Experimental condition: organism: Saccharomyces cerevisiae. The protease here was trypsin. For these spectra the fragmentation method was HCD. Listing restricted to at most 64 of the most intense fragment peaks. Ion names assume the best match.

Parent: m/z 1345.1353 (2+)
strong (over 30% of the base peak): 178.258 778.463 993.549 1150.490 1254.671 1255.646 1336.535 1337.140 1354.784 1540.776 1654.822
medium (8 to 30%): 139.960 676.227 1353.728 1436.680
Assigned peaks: [(778.46, "y6+"), (993.55, "y8+ +NT"), (1254.67, "y10+ +FN"), (1353.73, "y11+ +V"), (1654.82, "y13+ +DW"), (1336.54, "b10+")]
First choice: FYTEWGNHDWVFNNTPVFFLR
Certainty: 90%
Could also be: none in contention
Formula: C131H169N31O32; Precursor mass error: +0.4 ppm; Explained intensity: 43%; Cleavages seen: 5 of 20; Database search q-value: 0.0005; Neutral mass: 2688.256 Da